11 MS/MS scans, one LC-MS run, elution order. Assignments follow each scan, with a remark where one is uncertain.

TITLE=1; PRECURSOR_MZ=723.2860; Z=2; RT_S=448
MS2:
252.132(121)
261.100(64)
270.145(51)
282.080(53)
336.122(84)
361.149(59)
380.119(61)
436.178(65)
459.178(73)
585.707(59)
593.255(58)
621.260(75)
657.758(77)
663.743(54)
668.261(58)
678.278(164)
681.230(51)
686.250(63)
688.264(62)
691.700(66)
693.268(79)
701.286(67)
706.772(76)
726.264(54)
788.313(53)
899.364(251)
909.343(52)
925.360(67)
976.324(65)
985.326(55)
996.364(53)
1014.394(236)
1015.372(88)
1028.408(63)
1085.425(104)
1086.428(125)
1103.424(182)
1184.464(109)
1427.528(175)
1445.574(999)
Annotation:
436.178	y3 +C(cam)EK
701.286	y6 +HAG
899.364	y8 +ES(-h2o)
1014.394	y9 +D
1085.425	y10 +A
361.149	b3 +TC(cam)V
585.707	b11++
996.364	y9-H2O
1445.574	precursor
1086.428	y10 13C
Peptide candidates:
* TC(cam)VADES(-h2o)HAGC(cam)EK: 0.15
* TC(cam)VADE(-h2o)SHAGC(cam)EK: 0.10
* TC(cam)VADESHAGC(cam)E(-h2o)K: 0.05
Too few site-determining ions to place the modification firmly.

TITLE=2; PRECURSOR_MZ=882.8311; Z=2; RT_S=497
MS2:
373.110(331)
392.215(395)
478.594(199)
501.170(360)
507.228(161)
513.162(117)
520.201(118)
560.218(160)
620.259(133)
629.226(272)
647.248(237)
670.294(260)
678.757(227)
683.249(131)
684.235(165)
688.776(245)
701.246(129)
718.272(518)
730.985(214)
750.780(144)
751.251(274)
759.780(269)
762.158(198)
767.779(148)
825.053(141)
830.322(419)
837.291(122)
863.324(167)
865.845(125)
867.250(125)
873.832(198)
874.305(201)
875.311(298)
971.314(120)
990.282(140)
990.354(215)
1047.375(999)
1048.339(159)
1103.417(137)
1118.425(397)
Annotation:
507.228	y4
670.294	y5 +Y
830.322	y6 +C(cam)
990.354	y7 +C(cam)
1047.375	y8 +G
767.779	y12++
718.272	b6
678.757	y11-H2O++
373.110	b3-H2O
501.170	b4-H2O
629.226	b5-H2O
701.246	b6-NH3
874.305	precursor-NH3++
Peptide candidates:
* ETC(cam)QQAGC(cam)C(cam)YD(cam)STK: 0.25
* ETC(cam)QQAGC(cam)C(cam)YDSTK(cam): 0.10
Too few site-determining ions to place the modification firmly.

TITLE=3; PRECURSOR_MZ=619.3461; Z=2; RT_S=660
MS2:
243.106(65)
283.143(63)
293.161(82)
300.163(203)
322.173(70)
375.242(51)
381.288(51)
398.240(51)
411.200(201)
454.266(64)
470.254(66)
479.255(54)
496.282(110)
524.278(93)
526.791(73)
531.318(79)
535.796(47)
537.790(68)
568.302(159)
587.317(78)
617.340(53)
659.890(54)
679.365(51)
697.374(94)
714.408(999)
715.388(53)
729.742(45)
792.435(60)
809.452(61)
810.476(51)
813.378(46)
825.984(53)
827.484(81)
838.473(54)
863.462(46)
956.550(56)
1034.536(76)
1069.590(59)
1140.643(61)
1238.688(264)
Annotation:
714.408	y6
827.484	y7 +I
1069.590	y9 +NQ
1140.643	y10 +A
283.143	b3 +PAN
411.200	b4 +Q
524.278	b5 +I
697.374	y6-NH3
810.476	y7-NH3
526.791	y9-NH3++
537.790	b10-NH3++
496.282	a5
243.106	int. NQ
454.266	int. IPDK
568.302	int. PDKLN
Peptide candidates:
* PANQIPDKLNK: 0.98

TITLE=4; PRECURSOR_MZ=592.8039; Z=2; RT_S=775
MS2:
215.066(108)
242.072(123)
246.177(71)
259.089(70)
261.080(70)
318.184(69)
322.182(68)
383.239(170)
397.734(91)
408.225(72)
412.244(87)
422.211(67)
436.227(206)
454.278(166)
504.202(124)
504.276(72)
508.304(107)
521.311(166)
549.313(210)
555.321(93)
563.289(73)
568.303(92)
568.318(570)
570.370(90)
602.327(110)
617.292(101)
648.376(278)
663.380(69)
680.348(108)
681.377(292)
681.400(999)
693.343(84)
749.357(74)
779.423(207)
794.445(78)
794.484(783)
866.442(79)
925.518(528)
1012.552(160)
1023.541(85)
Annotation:
246.177	y2 +VK
383.239	y3 +H
454.278	y4 +A
568.318	y5 +N
681.400	y6 +L
794.484	y7 +L
925.518	y8 +M
1012.552	y9 +S
504.202	b4
617.292	b5 +L
242.072	b2-H2O
422.211	int. NAHV
436.227	int. LNAH
Peptide candidates:
* (cam)-DSMLLNAHVK: 0.80
* D(cam)SMLLNAHVK: 0.10
Too few site-determining ions to place the modification firmly.

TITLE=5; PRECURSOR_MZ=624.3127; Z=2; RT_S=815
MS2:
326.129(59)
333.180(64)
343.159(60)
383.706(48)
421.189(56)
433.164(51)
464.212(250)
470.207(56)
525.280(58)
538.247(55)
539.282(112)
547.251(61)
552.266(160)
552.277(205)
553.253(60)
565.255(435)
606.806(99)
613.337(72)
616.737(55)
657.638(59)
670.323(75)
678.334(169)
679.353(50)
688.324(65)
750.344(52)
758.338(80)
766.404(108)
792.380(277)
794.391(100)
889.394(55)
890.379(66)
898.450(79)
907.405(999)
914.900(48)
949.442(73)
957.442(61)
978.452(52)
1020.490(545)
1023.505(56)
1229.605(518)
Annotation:
464.212	y3 +ME(cam)K
565.255	y4 +T
678.334	y5 +L
792.380	y6 +N
907.405	y7 +D
1020.490	y8 +L
547.251	y4-H2O
889.394	y7-H2O
890.379	y7-NH3
552.277	b5-H2O
553.253	b5-NH3
766.404	b7-H2O
343.159	int. LDN
Peptide candidates:
* QVLDNLTME(cam)K: 0.50
* QVLDNLTM(cam)EK: 0.25
Too few site-determining ions to place the modification firmly.

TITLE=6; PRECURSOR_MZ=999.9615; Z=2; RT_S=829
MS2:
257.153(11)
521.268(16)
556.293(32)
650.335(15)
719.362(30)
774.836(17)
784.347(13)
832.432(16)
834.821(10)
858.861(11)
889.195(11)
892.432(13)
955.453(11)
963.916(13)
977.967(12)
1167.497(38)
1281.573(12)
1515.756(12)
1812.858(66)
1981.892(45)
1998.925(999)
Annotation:
650.335	y6
892.432	y8 +NQ
1167.497	y10 +C(cam)D
1812.858	y15
719.362	b6
955.453	y16-H2O++
774.836	b13-NH3++
1998.925	precursor
Peptide candidates:
* ADLAK(cam)YIC(cam)DNQDTISSK: 0.20
* (cam)-ADLAKYIC(cam)DNQDTISSK: 0.15
Too few site-determining ions to place the modification firmly.

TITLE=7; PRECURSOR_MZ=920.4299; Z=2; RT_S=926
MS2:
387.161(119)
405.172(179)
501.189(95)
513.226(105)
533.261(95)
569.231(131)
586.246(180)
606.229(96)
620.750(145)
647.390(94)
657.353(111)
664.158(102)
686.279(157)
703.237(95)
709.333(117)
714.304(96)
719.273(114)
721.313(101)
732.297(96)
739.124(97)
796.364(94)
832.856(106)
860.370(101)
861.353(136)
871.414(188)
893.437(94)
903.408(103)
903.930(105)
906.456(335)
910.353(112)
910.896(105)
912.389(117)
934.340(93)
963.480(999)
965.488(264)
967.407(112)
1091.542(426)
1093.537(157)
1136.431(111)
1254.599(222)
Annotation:
647.390	y5
906.456	y7 +SD(cam)
963.480	y8 +G
1091.542	y9 +Q
1254.599	y10 +Y
709.333	y11++ +Y
796.364	y13++ +SS
586.246	b5
405.172	b4-H2O
Peptide candidates:
* TFSSYYQGSD(cam)YPLVR: 0.70

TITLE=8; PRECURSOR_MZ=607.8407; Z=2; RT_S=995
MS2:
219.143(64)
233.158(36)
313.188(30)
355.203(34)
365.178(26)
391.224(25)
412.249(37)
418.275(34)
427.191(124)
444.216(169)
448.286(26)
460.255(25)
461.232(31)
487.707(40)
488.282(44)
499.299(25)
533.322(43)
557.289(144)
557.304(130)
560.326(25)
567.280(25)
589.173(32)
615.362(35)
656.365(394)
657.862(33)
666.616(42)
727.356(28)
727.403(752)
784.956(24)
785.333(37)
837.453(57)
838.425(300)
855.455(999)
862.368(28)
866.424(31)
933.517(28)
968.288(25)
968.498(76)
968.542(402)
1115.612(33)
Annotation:
444.216	y4
557.304	y5 +L
656.365	y6 +V
727.403	y7 +A
855.455	y8 +Q
968.542	y9 +I
1115.612	y10 +F
488.282	b4
427.191	y4-NH3
838.425	y8-NH3
412.249	int. IQAV
Peptide candidates:
* VFIQAVLPN(deam)GR: 0.85

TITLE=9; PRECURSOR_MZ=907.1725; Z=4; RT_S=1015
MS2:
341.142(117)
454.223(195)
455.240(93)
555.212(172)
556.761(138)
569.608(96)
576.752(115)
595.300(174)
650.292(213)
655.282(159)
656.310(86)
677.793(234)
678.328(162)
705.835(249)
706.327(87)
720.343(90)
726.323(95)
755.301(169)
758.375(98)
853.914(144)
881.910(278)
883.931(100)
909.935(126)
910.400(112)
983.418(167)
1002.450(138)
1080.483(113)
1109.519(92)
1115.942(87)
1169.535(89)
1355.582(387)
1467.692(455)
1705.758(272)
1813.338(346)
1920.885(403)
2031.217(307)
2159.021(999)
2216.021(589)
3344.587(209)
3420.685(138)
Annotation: none
Peptide candidates: not identified

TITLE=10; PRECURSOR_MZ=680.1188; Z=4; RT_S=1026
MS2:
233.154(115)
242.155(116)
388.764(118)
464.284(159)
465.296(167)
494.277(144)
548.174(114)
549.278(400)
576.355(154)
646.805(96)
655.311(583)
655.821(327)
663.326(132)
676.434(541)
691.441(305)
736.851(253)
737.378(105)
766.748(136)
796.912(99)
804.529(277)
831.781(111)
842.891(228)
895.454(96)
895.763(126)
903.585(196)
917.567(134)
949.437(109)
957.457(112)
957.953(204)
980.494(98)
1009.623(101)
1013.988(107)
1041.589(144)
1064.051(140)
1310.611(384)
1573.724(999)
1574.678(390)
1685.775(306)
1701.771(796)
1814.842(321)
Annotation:
549.278	y8++
655.311	y10++ +PD
736.851	y11++ +Y
1573.724	y12 +T
1701.771	y13 +Q
1814.842	y14 +L
957.457	y15++ +V
691.441	b7
804.529	b8 +L
903.585	b9 +V
1064.051	b19++
646.805	y10-NH3++
842.891	y13-NH3++
464.284	int. PGPLV
957.953	y15++ 13C
Peptide candidates:
* VKPGPLVLVLQTYPDQSYQRPYR: 0.90

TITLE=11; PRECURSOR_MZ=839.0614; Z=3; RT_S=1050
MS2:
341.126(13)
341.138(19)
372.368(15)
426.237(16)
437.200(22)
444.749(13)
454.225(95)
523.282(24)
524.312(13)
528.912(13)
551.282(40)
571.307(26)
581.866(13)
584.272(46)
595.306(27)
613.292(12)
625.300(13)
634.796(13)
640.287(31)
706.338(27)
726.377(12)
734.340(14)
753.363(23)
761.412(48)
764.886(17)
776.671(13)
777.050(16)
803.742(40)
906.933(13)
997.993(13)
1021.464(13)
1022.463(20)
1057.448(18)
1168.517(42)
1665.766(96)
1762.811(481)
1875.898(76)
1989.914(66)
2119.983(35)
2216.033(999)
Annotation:
1168.517	y9
1665.766	y14
1762.811	y15 +P
1875.898	y16 +L
2216.033	y19 +PEN
640.287	b6
753.363	b7 +L
454.225	int. IPEN
595.306	int. PPLTAD
Peptide candidates:
* DAIPENLPPLTADFAEDK(cam)DVC(cam)K: 0.15
* DAIPENLPPLTADFAEDKD(cam)VC(cam)K: 0.15
Too few site-determining ions to place the modification firmly.

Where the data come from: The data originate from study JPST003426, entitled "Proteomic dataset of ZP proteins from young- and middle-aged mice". The sample originates from Mus musculus. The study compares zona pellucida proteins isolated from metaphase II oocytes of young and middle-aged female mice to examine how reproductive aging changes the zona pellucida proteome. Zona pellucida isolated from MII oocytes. The proteins underwent trypsin digestion.